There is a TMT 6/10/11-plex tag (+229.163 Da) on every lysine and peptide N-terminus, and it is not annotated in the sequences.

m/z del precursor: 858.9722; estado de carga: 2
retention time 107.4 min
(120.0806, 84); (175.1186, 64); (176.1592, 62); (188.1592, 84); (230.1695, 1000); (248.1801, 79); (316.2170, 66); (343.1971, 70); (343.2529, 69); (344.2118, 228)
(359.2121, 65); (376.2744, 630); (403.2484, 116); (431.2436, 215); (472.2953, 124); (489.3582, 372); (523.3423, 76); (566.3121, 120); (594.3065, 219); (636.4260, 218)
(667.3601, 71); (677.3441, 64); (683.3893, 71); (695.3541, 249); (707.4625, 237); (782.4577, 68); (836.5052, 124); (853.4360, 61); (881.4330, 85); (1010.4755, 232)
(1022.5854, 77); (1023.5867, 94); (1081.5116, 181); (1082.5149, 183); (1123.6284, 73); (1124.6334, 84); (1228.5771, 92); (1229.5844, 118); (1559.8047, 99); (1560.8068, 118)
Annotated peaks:
* 120.0806 = imm(F)
* 230.1695 = intact tag
* 316.2170 = a1
* 344.2118 = b1
* 376.2744 = y1
* 403.2484 = a2
* 431.2436 = b2
* 489.3582 = y2
* 566.3121 = a3
* 594.3065 = b3
* 636.4260 = y3
* 667.3601 = a4
* 677.3441 = b4-H2O
* 695.3541 = b4
* 707.4625 = y4
* 836.5052 = y5
* 853.4360 = a5
* 881.4330 = b5
* 1010.4755 = b6
* 1022.5854 = y6
* 1023.5867 = y6 M+1
* 1081.5116 = b7
* 1082.5149 = b7 M+1
* 1123.6284 = y7
* 1124.6334 = y7 M+1
* 1228.5771 = b8
* 1229.5844 = b8 M+1
Possible sequences:
  NSYTWEAFLK: 99%
Mods: only the fixed ones; Calculated monoisotopic mass: 1715.9289 Da; Precursor error: +0.6 ppm; Matched intensity: 83%; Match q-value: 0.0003; Protein match: Integrator complex subunit 3 (IntS3, Q7PLS8); Order not shown by the fragments: none

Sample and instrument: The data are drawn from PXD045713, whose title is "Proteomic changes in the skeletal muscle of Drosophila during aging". Material from Drosophila melanogaster was analysed. Enzyme: trypsin. These are HCD spectra acquired on Orbitrap Fusion.